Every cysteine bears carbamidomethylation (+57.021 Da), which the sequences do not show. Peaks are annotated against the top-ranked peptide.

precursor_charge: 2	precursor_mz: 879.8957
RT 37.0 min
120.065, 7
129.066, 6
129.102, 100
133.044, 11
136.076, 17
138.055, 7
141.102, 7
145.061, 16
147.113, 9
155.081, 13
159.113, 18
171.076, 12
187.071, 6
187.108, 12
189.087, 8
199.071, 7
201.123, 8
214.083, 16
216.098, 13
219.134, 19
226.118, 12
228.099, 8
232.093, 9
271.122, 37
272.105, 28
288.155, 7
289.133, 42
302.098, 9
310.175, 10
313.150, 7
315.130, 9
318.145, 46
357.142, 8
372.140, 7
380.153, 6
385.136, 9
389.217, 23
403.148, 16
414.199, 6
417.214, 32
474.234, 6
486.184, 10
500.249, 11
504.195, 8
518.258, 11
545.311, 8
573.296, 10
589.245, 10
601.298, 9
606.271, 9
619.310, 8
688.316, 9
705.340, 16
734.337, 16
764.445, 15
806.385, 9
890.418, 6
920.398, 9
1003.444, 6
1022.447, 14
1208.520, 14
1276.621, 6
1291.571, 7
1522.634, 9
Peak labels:
y1 120.065
y2 219.134
b2 289.133
b5 606.271
b6 705.340
b7 806.385
b11 1208.520
y2-H2O 201.123
y3-H2O 288.155
b2-H2O 271.122
b2-NH3 272.105
b5-NH3 589.245
b6-NH3 688.316
b12-H2O 1291.571
b15-H2O 1522.634
a1 133.044
int(SGS-H2O) 214.083
int(SGS) 232.093
int(DGE) 302.098
int(PGY) 318.145
int(TDGE) 403.148
int(PGYV) 417.214
int(PGYVT) 518.258
int(PGYVTT) 619.310
imm(Y) 136.076
Candidates:
1. CKPGYVTTDGETSGSVT (0.99)
Mods: only the fixed ones; Error: -0.5 ppm; Share of listed intensity explained: 46%; Bond coverage: 7 of 16; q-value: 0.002; Measured neutral mass: 1757.777 Da; Specificity: one end was not made by the enzyme; Stretches of unproven order: C1-K2, P3-Y5, T8-E11, T12-S15

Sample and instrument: Cleavage enzyme: trypsin. Mass spectrometer used: Q Exactive.